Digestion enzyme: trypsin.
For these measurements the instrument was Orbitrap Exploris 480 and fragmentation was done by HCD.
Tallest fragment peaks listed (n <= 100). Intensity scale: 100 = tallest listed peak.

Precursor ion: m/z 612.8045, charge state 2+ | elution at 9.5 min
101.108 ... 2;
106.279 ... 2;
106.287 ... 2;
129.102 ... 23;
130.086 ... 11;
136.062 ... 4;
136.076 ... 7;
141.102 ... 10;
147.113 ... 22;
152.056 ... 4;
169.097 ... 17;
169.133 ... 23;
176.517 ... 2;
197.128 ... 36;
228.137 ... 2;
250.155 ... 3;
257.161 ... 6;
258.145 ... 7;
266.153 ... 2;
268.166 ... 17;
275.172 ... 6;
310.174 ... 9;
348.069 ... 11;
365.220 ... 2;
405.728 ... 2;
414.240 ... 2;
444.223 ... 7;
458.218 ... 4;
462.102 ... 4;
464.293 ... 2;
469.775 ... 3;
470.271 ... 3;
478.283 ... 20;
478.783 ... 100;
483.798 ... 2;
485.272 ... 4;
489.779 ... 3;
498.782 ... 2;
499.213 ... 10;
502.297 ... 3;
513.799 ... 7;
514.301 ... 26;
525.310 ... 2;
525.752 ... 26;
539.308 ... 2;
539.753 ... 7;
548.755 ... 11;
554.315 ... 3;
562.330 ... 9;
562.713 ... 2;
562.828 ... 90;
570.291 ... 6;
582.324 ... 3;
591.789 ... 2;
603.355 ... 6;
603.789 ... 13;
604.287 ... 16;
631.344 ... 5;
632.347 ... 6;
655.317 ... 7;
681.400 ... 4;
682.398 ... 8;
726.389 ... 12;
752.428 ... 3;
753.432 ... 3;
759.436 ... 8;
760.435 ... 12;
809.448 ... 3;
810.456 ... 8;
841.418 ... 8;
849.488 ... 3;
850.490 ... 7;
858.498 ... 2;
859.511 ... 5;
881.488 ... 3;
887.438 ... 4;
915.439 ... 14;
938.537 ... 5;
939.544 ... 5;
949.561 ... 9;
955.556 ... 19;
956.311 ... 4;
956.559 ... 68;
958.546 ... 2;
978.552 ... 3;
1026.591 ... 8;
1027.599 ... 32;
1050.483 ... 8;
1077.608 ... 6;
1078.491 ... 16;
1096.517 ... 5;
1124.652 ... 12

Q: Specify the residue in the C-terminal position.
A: K, that is, lysine.

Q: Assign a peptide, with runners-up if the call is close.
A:
1. [-17.0265]-QGSKDRPYYK - 0.99

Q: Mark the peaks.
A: y_1 +K (147.113), y_2 +Y (310.174), y_4 +PY (570.291), y_5 +R (726.389), y_6 +D (841.418), b_5 (499.213), b_6 +R (655.317), b_8 +PY (915.439), b_8^2+ (458.218), b_9 +Y (1078.491), b_9^2+ (539.753), y_1-18 (129.102), y_1-17 (130.086), a_8 (887.438), p-18^2+ (603.789), p-17^2+ (604.287), immonium K (101.108), immonium Y (136.076)